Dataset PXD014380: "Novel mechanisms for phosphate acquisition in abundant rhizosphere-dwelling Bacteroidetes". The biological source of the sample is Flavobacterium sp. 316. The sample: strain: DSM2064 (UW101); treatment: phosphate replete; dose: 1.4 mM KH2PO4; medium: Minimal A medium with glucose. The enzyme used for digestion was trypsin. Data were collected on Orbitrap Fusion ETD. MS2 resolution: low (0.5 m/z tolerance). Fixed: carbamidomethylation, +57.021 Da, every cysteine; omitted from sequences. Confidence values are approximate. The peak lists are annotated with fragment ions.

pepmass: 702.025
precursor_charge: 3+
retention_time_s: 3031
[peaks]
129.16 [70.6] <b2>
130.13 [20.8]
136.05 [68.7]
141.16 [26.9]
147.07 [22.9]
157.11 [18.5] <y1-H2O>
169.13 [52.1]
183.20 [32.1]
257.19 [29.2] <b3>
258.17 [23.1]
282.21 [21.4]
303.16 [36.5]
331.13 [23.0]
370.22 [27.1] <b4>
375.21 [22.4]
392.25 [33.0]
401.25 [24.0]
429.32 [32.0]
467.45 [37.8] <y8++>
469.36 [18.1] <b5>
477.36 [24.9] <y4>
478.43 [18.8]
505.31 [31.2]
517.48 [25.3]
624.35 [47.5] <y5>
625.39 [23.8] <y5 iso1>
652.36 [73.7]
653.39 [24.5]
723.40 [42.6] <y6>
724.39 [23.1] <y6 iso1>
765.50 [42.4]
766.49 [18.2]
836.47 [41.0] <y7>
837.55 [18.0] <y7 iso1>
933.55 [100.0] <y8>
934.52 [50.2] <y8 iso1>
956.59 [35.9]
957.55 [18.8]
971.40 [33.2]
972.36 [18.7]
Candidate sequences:
- GAQLVADGLETDPIVFTSNR isolated at M+1 - 20%
- GAQLVADGLETDPIVFTSN[Deamidated]R - 10%
- GAQ[Deamidated]LVADGLETDPIVFTSNR - 10%